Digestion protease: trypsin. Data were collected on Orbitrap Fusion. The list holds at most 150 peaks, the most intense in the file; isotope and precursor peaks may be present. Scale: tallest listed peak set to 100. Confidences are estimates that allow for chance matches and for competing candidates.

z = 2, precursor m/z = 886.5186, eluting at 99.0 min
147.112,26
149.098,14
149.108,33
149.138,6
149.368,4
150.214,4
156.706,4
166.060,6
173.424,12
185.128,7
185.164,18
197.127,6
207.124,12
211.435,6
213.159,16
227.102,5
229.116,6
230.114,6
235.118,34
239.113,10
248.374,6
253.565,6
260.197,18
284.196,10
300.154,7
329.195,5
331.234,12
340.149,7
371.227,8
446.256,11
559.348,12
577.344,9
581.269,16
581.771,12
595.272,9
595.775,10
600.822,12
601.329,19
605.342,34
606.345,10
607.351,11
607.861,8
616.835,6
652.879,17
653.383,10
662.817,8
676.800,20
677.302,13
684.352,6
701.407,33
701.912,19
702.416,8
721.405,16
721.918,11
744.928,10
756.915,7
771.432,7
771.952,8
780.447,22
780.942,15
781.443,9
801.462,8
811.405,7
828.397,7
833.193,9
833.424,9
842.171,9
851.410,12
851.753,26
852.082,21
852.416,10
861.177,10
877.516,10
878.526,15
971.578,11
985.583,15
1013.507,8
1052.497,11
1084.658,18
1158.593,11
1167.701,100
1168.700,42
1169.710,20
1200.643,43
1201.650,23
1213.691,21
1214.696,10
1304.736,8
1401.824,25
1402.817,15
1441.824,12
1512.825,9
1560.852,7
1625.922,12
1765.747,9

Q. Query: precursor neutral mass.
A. Subtract 1.00728 from the m/z and multiply the result by 2: 1771.023 Da.

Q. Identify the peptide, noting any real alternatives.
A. IVASPHPVAIVEIDAIK (confidence 99%)

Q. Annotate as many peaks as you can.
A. 147.112 (y1+), 260.197 (y2+), 331.234 (y3+), 446.256 (y4+), 559.348 (y5+), 971.578 (y9+), 1167.701 (y11+), 1304.736 (y12+), 652.879 (y12++), 1401.824 (y13+), 701.407 (y13++), 744.928 (y14++), 780.447 (y15++), 213.159 (b2+), 284.196 (b3+), 371.227 (b4+), 605.342 (b6+), 801.462 (b8+), 985.583 (b10+), 1084.658 (b11+), 1213.691 (b12+), 607.351 (b12++), 1441.824 (b14+), 721.405 (b14++), 1512.825 (b15+), 756.915 (b15++), 1625.922 (b16+), 771.432 (y15-H2O++), 185.164 (a2+), 577.344 (a6+), 877.516 (parent-H2O++), 185.128 (internal AI), 197.127 (internal PV), 207.124 (internal PH-CO), 229.116 (internal VE), 235.118 (internal PH), 300.154 (internal IDA), 606.345 (b6+ isotope), 653.383 (y12++ isotope), 701.912 (y13++ isotope), 702.416 (y13++ 2nd isotope), 780.942 (y15++ isotope), 781.443 (y15++ 2nd isotope), 1168.700 (y11+ isotope), 1169.710 (y11+ 2nd isotope), 1214.696 (b12+ isotope), 1402.817 (y13+ isotope)

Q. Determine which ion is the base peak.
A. m/z 1167.701: y11+, the last 11 residues (PVAIVEIDAIK), charge 1+.

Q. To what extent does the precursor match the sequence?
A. The theoretical value, m/z 886.5195, yields a relative error of -1.0 ppm.

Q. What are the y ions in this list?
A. y1, y2, y3, y4, y5, y9, y11, y12, y13, y14 and y15.